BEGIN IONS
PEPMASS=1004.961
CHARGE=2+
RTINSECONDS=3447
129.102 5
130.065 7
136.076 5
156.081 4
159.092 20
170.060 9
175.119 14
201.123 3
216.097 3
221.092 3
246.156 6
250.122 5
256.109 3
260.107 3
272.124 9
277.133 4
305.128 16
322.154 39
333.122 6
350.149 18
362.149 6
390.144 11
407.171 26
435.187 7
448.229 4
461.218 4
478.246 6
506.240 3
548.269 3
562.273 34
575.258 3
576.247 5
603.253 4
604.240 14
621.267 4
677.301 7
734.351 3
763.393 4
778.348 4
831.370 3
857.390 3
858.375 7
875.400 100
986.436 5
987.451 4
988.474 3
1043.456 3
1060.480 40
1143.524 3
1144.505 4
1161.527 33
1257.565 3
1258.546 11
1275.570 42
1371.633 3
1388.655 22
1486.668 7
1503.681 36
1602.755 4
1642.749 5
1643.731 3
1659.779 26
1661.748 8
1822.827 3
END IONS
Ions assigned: y1 175.12, y2 246.16, y3 448.23, y4 562.27, y5 677.30, y6 778.35, y7 875.40, y9 1060.48, y10 1161.53, y11 1275.57, y12 1388.66, y13 1503.68, y14 1602.76, y15 1659.78, y16 1822.83, b2 350.15, b3 407.17, b4 506.24, b5 621.27, b6 734.35, y7-H2O 857.39, y7-NH3 858.38, y8-NH3 986.44, y9-NH3 1043.46, y10-H2O 1143.52, y10-NH3 1144.51, y11-H2O 1257.57, y11-NH3 1258.55, y12-NH3 1371.63, y13-NH3 1486.67, y15-NH3 1642.75, b5-H2O 603.25, b7-NH3 831.37, a2 322.15, a4 478.25, internal NT 216.10, internal YG 221.09, internal GVD 272.12, internal YGVD 435.19, imm. Y 136.08, imm. W 159.09
First choice: WYGVDLNTGQPTDNW(+15.99)AR, probability 90%
PTMs: oxidation on W15
Calculated mass: 2007.9075 Da
Share of listed intensity explained: 81%
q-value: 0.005
Order not fixed by the main ion series: G9-Q10

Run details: Sample conditions: organism: Metallosphaera javensis; material: whole cells; treatment: none (host monoculture). For digestion, trypsin was used. Instrument used: Orbitrap Exploris 480. Fragmentation used: HCD.